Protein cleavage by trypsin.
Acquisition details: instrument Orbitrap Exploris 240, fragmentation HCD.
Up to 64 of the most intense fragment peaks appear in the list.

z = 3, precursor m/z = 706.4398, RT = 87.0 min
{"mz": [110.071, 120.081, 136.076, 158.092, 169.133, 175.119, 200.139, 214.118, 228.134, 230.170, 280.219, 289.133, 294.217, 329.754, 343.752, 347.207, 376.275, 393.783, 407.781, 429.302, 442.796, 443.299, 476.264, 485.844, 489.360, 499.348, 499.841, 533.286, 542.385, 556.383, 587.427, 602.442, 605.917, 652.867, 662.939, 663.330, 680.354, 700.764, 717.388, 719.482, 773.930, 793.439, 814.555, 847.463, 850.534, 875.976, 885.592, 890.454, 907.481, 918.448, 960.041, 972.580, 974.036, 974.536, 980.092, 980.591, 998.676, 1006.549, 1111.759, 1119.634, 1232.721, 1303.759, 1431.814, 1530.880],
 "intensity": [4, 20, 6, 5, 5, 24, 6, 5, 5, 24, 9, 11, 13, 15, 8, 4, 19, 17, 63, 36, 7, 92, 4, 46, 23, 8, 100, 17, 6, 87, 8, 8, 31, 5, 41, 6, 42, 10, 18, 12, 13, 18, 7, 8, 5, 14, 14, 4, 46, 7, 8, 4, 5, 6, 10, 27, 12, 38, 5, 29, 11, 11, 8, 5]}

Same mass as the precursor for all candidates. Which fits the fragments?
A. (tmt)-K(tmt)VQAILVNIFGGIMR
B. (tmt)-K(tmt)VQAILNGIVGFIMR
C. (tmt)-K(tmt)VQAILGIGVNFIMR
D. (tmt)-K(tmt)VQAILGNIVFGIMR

Choice A, (tmt)-K(tmt)VQAILVNIFGGIMR.

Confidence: 99%
Peaks accounted for: 175.119 y1, 476.264 y4, 533.286 y5, 680.354 y6, 793.439 y7, 907.481 y8, 1006.549 y9, 1119.634 y10, 1232.721 y11, 1303.759 y12, 1431.814 y13, 1530.880 y14, 587.427 b1, 294.217 b1 2+, 343.752 b2 2+, 814.555 b3, 407.781 b3 2+, 885.592 b4, 443.299 b4 2+, 998.676 b5, 499.841 b5 2+, 1111.759 b6, 556.383 b6 2+, 605.917 b7 2+, 662.939 b8 2+, 719.482 b9 2+, 158.092 y1-NH3, 289.133 y2-NH3, 663.330 y6-NH3, 890.454 y8-NH3, 700.764 precursor-NH3 3+, 200.139 internal VQ-CO, 214.118 internal VN, 228.134 internal VQ, 120.081 immonium F, 230.170 tag ion